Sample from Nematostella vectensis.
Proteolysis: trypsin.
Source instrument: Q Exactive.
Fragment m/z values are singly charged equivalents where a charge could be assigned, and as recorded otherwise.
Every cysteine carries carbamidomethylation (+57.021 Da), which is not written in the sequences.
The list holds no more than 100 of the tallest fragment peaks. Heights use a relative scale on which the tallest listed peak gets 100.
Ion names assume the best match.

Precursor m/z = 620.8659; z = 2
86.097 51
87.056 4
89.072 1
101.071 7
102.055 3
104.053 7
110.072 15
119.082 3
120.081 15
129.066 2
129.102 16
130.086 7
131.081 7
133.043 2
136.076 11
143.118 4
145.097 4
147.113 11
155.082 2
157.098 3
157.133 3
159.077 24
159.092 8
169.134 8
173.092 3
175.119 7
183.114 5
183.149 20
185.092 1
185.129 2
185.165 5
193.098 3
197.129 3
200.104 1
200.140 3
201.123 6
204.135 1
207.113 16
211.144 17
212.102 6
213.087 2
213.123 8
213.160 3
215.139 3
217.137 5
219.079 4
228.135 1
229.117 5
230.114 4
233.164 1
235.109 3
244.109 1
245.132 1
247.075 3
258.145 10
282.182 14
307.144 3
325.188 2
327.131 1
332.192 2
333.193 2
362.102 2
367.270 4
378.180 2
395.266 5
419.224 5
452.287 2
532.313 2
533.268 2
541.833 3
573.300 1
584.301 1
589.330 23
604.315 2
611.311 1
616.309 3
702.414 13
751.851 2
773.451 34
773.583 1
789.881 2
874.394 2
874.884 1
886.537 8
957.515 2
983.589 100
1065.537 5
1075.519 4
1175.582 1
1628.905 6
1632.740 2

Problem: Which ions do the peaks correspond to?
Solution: y1 +K = 147.11, y3 +GQ = 332.19, y4 +S = 419.22, y5 +L = 532.31, y6 +G = 589.33, y7 +I = 702.41, y8 +A = 773.45, y9 +L = 886.54, y10 +P = 983.59, y11++ +V = 541.83, b2 +SA = 159.08, b3 +V = 258.15, y1-H2O = 129.10, y1-NH3 = 130.09, a2 = 131.08, int(LA-CO) = 157.13, int(VP-CO) = 169.13, int(LS-H2O) = 183.11, int(PL-CO) = 183.15, int(LA) = 185.13, int(VP) = 197.13, int(LS) = 201.12, int(PL) = 211.14, int(PLA) = 282.18, int(PLAI) = 395.27, int(PLAIG) = 452.29, immonium L/I = 86.10, immonium Q = 101.07

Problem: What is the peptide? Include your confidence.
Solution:
1. SAVPLAIGLSGQK	high

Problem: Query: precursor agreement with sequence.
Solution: theoretical_mz=620.8666; error=-1.2 ppm.

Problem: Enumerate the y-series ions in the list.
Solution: y1, y3, y4, y5, y6, y7, y8, y9, y10 and y11.

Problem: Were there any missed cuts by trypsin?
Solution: Missed cleavages: none.